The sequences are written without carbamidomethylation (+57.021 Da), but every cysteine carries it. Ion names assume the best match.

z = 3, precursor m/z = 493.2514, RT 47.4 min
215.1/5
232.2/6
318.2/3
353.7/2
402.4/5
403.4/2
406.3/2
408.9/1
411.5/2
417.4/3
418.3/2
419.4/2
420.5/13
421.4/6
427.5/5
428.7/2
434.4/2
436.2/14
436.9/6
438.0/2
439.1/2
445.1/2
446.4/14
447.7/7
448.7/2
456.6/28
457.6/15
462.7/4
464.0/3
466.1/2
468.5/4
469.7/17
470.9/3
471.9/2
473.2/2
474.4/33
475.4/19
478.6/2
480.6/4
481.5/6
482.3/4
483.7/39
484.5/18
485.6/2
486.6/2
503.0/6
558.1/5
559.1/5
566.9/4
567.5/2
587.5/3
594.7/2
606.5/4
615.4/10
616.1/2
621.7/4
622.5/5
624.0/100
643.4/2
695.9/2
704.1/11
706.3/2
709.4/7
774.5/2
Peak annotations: 624.0 y10^2, 474.4 b4, 469.7 y11^3, 446.4 y3 or y7^2, 704.1 y11^2, 503.0 y8^2, 232.2 b2, 566.9 y9^2, 587.5 b5
Peptide: ACNQLGQFLQHR[Label:13C(6)]
Confidence: 0.99
Modifications: a heavy SILAC label on R12
Formula: C56[13C]6H98N22O18S
Matched intensity: 39%
Cleavages seen: 5 of 11
Precursor neutral mass: 1476.732 Da
Residues the ladder does not order: G6-R12

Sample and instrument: The sample under study is from Mus musculus. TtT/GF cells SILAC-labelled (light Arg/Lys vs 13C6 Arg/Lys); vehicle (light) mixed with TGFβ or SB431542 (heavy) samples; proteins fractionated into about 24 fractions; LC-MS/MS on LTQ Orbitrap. The sample: strain: TtT/GF; material: cultured cells; silac mix: vehicle (light) and TGFβ (heavy); fraction: fraction 23. The proteins were cleaved with trypsin. The spectra were recorded on LTQ Orbitrap. The fragment scans are low resolution (about ±0.5 m/z).